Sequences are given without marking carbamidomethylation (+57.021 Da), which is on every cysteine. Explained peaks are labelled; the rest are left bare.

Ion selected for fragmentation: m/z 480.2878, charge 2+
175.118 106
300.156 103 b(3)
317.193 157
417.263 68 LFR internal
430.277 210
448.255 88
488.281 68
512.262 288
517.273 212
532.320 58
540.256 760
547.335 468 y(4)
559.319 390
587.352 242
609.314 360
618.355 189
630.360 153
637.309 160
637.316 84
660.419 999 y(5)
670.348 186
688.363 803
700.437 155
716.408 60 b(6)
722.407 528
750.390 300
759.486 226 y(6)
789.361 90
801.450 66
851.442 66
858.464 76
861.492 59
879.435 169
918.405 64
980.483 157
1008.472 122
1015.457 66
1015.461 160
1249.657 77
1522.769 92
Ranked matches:
1) [+27.9949]-TAVLFRPK - medium, 75%
2) T[+27.9949]AVLFRPK - very low, 5%
The site of the modification is ambiguous.
Source protein: Serine hydroxymethyltransferase (shmt, Q8W4V3)
Species: Chlamydomonas reinhardtii
Observed mass: 958.561 Da

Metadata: This sample is of Chlamydomonas reinhardtii origin. Sample details: material: cells, membrane-enriched pellet; treatment: UV-B; time: 16 h; medium: High Salt Medium. Digestion of the proteins employed trypsin. The mass spectrometer used for acquisition was Q Exactive HF.